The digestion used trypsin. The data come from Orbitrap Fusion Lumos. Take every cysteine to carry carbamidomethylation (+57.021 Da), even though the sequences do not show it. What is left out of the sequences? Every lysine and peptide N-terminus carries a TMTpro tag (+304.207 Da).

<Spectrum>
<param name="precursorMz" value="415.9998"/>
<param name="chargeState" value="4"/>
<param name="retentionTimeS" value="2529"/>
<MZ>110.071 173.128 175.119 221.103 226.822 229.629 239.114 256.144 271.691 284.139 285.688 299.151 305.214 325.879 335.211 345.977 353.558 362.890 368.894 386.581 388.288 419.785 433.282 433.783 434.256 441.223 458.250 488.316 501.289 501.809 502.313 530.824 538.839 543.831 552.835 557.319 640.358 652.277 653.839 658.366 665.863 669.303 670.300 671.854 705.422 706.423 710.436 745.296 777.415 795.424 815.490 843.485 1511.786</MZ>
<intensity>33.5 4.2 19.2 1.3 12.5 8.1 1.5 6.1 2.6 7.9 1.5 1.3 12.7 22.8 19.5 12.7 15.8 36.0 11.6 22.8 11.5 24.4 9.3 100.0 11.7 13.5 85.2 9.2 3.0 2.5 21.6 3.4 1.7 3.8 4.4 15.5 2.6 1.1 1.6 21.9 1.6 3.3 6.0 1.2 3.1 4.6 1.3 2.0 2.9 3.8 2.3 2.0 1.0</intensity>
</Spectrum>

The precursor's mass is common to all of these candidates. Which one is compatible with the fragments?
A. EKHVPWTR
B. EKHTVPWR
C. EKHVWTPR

B fits best. Matching the b and y ions to the spectrum gives 7 for A, 12 for B and 7 for C.

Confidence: secure, 99%
Peak annotations: y1 at 175.119; y3 at 458.250; y3++ at 229.629; y4 at 557.319; y5 at 658.366; y6 at 795.424; b1 at 434.256; b2++ at 433.783; b3++ at 502.313; b3+++ at 335.211; b4++ at 552.835; b4+++ at 368.894; y3-NH3 at 441.223; y5-H2O at 640.358; y6-H2O at 777.415; b4-H2O++ at 543.831; internal HT-H2O at 221.103; internal HT at 239.114; internal PW-CO at 256.144; internal PW at 284.139; H immonium at 110.071; tag ion at 305.214